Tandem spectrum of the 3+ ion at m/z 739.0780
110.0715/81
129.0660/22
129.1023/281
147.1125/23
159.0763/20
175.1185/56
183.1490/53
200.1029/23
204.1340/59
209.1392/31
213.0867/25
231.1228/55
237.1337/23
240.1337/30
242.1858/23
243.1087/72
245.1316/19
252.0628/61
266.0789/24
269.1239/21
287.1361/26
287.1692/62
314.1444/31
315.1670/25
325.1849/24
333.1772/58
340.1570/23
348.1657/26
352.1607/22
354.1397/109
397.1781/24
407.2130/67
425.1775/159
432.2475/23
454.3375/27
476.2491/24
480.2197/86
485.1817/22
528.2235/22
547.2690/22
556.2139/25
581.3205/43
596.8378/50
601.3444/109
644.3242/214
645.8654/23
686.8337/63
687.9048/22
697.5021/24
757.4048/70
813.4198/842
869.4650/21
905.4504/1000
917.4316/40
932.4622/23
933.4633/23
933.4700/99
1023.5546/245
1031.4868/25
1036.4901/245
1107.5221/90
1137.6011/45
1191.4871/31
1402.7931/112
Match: LKHVETLEKNPLPDAQNIR (0.90)
Chemical formula: C97H163N29O30
Precursor error: +0.0 ppm
Bonds covered: 7 of 18
From protein: Thypedin (NEMVEDRAFT_v1g238389, A7RHW3)
Position in protein: 97-115
Order not shown by the fragments: L1-K2, H3-V4, E5-K9, P11-L12, P13-D14, A15-I18
Labelled peaks:
110.0715/81 <immonium H>
129.0660/22 <unknown>
129.1023/281 <unknown>
147.1125/23 <unknown>
159.0763/20 <unknown>
175.1185/56 <y1>
183.1490/53 <unknown>
200.1029/23 <unknown>
204.1340/59 <unknown>
209.1392/31 <unknown>
213.0867/25 <unknown>
231.1228/55 <unknown>
237.1337/23 <unknown>
240.1337/30 <unknown>
242.1858/23 <b2>
243.1087/72 <unknown>
245.1316/19 <unknown>
252.0628/61 <unknown>
266.0789/24 <unknown>
269.1239/21 <unknown>
287.1361/26 <unknown>
287.1692/62 <unknown>
314.1444/31 <int(AQN)>
315.1670/25 <unknown>
325.1849/24 <int(NPL)>
333.1772/58 <unknown>
340.1570/23 <unknown>
348.1657/26 <unknown>
352.1607/22 <unknown>
354.1397/109 <unknown>
397.1781/24 <unknown>
407.2130/67 <y7²⁺>
425.1775/159 <unknown>
432.2475/23 <unknown>
454.3375/27 <unknown>
476.2491/24 <unknown>
480.2197/86 <unknown>
485.1817/22 <unknown>
528.2235/22 <unknown>
547.2690/22 <unknown>
556.2139/25 <unknown>
581.3205/43 <unknown>
596.8378/50 <b10²⁺>
601.3444/109 <y5>
644.3242/214 <unknown>
645.8654/23 <unknown>
686.8337/63 <unknown>
687.9048/22 <unknown>
697.5021/24 <unknown>
757.4048/70 <unknown>
813.4198/842 <y7>
869.4650/21 <y15²⁺>
905.4504/1000 <unknown>
917.4316/40 <unknown>
932.4622/23 <unknown>
933.4633/23 <unknown>
933.4700/99 <unknown>
1023.5546/245 <y9>
1031.4868/25 <unknown>
1036.4901/245 <unknown>
1107.5221/90 <unknown>
1137.6011/45 <y10>
1191.4871/31 <unknown>
1402.7931/112 <b12>

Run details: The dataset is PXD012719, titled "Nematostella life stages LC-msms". This sample is of Nematostella vectensis origin. The sample was digested using trypsin. The mass spectrometer was Q Exactive. Where isotope peaks gave a fragment's charge, it was converted to its singly charged m/z.